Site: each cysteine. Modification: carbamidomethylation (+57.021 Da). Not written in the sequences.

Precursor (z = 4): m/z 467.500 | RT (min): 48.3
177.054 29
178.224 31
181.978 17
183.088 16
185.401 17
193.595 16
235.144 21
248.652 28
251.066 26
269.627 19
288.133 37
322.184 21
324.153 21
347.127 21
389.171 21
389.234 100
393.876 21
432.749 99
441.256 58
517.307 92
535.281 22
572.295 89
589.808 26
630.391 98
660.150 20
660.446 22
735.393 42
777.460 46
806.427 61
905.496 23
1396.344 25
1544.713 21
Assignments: {"322.184": "y(2)", "735.393": "y(5)", "806.427": "y(6)", "905.496": "y(7)", "441.256": "b(4)", "572.295": "b(5)"}
Leading candidate: VRNAMVQYVAYHLFR
Est. probability: 0.90
PTMs: none; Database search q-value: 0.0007; Protein: Flavin-binding monooxygenase (MSMEI_1992, I7FI54); Observed mass: 1865.971 Da; Order taken from the database: V1-A4, V6-Y8, Y11-L13, F14-R15

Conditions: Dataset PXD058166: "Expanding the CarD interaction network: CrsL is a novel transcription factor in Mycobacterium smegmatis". Biological source: Mycolicibacterium smegmatis. Sample conditions: material: cells; genotype: CarD-FLAG; treatment: anhydrotetracycline induction; dose: 1 ng/mL anhydrotetracycline; time: stationary phase (24 h); medium: Middlebrook 7H9 with 0.2% glycerol and 0.05% Tween 80; extract: anti-FLAG immunoprecipitation eluate. Proteins were subjected to digestion with trypsin. Note that the data were acquired on Orbitrap Fusion Lumos with HCD fragmentation.